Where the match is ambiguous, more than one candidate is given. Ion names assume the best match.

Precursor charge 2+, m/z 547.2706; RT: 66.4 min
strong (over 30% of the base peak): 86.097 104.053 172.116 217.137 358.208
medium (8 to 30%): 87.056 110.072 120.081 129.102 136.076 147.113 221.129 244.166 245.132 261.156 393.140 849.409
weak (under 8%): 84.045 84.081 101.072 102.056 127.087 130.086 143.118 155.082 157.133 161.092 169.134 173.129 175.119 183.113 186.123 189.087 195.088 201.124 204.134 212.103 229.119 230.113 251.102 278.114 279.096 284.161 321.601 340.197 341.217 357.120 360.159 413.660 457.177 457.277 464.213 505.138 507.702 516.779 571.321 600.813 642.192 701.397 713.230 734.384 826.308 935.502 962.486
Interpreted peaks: 147.113 -> y1, 204.134 -> y2, 261.156 -> y3, 358.208 -> y4, 457.277 -> y5, 571.321 -> y6, 734.384 -> y7, 849.409 -> y8, 962.486 -> y9, 245.132 -> b2, 360.159 -> b3, 129.102 -> y1-H2O, 130.086 -> y1-NH3, 186.123 -> y2-H2O, 340.197 -> y4-H2O, 217.137 -> a2, 127.087 -> internal-PG-CO, 155.082 -> internal-PG, 201.124 -> internal-LD-CO, 212.103 -> internal-PGG, 229.119 -> internal-LD, 251.102 -> internal-DY-CO, 278.114 -> internal-YN, 279.096 -> internal-DY, 393.140 -> internal-DYN, 84.081 -> imm. K-NH3, 86.097 -> imm. L/I, 87.056 -> imm. N, 104.053 -> imm. M, 136.076 -> imm. Y
First choice: MLDYNVPGGK
Certainty: near certain
Mods: none
Theoretical neutral mass: 1092.5274 Da
Matched intensity: 70%
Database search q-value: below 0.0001
Residues whose order the peaks leave open: none

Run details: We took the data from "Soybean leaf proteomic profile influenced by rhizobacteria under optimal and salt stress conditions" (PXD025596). The sample was taken from Glycine max. Sample conditions: material: leaf; setting: growth chamber, vermiculite; time: 28 days after planting. Cleavage enzyme: trypsin. Instrument used: Q Exactive HF.